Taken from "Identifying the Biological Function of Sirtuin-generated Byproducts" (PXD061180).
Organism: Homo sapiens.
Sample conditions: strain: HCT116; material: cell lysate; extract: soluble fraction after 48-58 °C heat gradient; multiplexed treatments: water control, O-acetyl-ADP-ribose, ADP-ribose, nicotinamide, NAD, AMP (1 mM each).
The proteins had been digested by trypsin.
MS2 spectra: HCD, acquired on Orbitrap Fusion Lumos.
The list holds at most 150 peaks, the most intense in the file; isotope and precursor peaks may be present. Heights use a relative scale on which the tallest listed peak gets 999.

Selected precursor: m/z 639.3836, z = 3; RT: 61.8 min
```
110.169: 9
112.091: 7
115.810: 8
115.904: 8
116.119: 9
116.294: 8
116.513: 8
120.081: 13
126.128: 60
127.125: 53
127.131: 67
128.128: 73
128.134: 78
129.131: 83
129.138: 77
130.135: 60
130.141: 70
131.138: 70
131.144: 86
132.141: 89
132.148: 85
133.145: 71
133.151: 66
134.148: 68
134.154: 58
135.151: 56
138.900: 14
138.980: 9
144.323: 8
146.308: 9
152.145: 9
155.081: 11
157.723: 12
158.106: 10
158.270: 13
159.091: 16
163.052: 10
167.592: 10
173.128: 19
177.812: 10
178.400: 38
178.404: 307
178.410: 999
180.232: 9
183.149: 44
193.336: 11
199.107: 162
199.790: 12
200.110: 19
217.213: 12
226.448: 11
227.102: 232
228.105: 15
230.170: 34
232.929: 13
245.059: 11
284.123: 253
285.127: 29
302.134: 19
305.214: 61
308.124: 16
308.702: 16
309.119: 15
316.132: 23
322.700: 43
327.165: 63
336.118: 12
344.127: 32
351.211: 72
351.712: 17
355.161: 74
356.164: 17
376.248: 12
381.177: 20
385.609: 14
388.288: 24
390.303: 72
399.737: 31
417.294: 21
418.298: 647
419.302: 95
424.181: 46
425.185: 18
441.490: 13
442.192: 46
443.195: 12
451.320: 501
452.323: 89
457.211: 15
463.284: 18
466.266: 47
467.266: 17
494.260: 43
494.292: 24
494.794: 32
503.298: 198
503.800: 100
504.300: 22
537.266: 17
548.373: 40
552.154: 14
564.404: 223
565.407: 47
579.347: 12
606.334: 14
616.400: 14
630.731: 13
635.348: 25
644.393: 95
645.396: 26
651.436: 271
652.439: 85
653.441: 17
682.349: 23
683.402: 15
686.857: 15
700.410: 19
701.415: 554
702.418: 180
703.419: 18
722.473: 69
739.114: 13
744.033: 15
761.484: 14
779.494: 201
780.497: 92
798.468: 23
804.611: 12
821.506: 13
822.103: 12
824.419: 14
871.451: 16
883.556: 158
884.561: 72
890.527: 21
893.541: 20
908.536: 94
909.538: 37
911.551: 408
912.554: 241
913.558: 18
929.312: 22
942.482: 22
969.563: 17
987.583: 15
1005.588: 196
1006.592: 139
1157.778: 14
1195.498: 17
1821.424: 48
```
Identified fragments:
m/z 451.320: y1
m/z 564.404: y2
m/z 651.436: y3
m/z 722.473: y4
m/z 779.494: y5
m/z 908.536: y6
m/z 1005.588: y7
m/z 503.298: y7^2
m/z 418.298: b1
m/z 644.393: b3
m/z 701.415: b4
m/z 798.468: b5
m/z 911.551: b6
m/z 761.484: y5-18
m/z 890.527: y6-18
m/z 987.583: y7-18
m/z 494.292: y7-18^2
m/z 683.402: b4-18
m/z 893.541: b6-18
m/z 390.303: a1
m/z 616.400: a3
m/z 883.556: a6
m/z 155.081: GP internal
m/z 199.107: PE-28 internal
m/z 227.102: PE internal
m/z 284.123: PEG internal
m/z 355.161: PEGA internal
m/z 381.177: PEGP internal
m/z 442.192: PEGAS internal
m/z 494.260: PEGPL internal
m/z 305.214: intact tag
m/z 126.128: reporter ion
m/z 127.125: reporter ion
m/z 127.131: reporter ion
m/z 128.128: reporter ion
m/z 128.134: reporter ion
m/z 129.131: reporter ion
m/z 129.138: reporter ion
m/z 130.135: reporter ion
m/z 130.141: reporter ion
m/z 131.138: reporter ion
m/z 131.144: reporter ion
m/z 132.141: reporter ion
m/z 132.148: reporter ion
m/z 133.145: reporter ion
m/z 133.151: reporter ion
m/z 134.148: reporter ion
m/z 134.154: reporter ion
m/z 135.151: reporter ion
m/z 200.110: PE-28 internal iso1
m/z 228.105: PE internal iso1
m/z 285.127: PEG internal iso1
m/z 356.164: PEGA internal iso1
m/z 419.302: b1 iso1
m/z 443.195: PEGAS internal iso1
m/z 452.323: y1 iso1
m/z 503.800: y7^2 iso1
m/z 504.300: y7^2 iso2
m/z 565.407: y2 iso1
m/z 645.396: b3 iso1
m/z 652.439: y3 iso1
m/z 653.441: y3 iso2
m/z 702.418: b4 iso1
m/z 703.419: b4 iso2
m/z 780.497: y5 iso1
m/z 884.561: a6 iso1
m/z 909.538: y6 iso1
m/z 912.554: b6 iso1
m/z 913.558: b6 iso2
m/z 1006.592: y7 iso1
ID: (+304.21)-LPEGPLPEGASLK(+304.21)
Probability correct: 0.99
Precursor mass error: +0.7 ppm; Bonds covered: 11 of 12; From protein: Protein AHNAK2 (AHNAK2, Q8IVF2); Protein positions: 743-755; Taxon: Homo sapiens; Observed mass: 1915.129 Da; Residues whose order the peaks leave open: P2-E3